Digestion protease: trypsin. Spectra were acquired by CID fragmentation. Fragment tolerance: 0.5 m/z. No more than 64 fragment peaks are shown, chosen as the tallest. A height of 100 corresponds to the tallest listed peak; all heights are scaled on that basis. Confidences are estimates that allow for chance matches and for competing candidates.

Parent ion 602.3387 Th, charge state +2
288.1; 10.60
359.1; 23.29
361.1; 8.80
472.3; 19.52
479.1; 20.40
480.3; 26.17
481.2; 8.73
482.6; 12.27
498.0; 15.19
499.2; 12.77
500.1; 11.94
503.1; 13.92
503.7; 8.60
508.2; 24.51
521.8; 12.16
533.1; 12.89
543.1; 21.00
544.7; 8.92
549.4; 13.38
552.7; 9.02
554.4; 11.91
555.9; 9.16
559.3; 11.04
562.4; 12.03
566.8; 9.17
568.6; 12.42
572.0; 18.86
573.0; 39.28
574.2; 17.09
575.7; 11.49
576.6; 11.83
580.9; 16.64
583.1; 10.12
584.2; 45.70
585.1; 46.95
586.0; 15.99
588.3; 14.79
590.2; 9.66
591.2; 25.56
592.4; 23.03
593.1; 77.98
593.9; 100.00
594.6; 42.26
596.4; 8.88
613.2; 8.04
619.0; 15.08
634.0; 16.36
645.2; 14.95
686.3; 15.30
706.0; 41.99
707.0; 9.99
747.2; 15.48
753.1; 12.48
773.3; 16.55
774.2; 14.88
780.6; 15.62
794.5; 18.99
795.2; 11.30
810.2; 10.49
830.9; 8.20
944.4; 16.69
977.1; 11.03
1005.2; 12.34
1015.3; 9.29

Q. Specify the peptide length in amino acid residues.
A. 12 residues.

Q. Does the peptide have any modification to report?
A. No, none.

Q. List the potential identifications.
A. STAGNSITLAIR
Match probability: 99%
Alternatives: nothing close

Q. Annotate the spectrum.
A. y2+ at 288.1, y3+ at 359.1, y4+ at 472.3, y10++ at 508.2, y5+ at 573.0, y5+ isotope at 574.2, parent-H2O++ at 593.1, y6+ at 686.3, y7+ at 773.3, y9+ at 944.4

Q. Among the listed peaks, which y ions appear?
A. y2, y3, y4, y5, y6, y7, y9 and y10.

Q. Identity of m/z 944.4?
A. m/z 944.4 = y9+; the last 9 residues (GNSITLAIR), charge 1+.

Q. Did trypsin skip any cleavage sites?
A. It has none.